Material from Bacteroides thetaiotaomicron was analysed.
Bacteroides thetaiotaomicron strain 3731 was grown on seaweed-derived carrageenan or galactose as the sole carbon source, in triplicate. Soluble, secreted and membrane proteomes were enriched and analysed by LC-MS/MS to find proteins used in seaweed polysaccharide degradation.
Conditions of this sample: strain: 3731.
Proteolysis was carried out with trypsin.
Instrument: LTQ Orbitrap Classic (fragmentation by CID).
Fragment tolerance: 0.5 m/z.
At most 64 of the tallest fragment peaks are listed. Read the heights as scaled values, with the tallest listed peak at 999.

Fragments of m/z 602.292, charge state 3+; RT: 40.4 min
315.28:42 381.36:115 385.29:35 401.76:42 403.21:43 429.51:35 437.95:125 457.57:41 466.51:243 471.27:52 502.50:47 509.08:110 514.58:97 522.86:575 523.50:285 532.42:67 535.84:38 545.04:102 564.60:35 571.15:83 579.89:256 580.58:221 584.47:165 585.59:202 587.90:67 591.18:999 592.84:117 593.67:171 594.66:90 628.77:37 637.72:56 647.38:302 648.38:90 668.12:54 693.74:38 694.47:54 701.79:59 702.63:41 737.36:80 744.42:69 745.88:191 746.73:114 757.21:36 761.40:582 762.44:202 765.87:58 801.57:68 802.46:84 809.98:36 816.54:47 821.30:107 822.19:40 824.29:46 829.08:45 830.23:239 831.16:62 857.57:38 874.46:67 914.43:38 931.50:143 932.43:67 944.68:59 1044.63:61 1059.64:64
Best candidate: WQRPYAELNDEQQK [99%]
Mods: none
Formula: C79H117N23O26
Calculated monoisotopic mass: 1803.8540 Da
Backbone bonds with an ion: 11 of 13
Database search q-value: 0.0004
Residues whose order the peaks leave open: P4-A6
Matched peaks: 403.21: y3, 532.42: y4, 647.38: y5, 761.40: y6, 381.36: y6^2, 874.46: y7, 437.95: y7^2, 502.50: y8^2, 668.12: y11^2, 745.88: y12^2, 809.98: y13^2, 315.28: b2, 471.27: b3, 802.46: b6, 931.50: b7, 466.51: b7^2, 1044.63: b8, 522.86: b8^2, 579.89: b9^2, 765.87: b12^2, 830.23: b13^2, 385.29: y3-H2O, 648.38: y5+i, 762.44: y6+i, 932.43: b7+i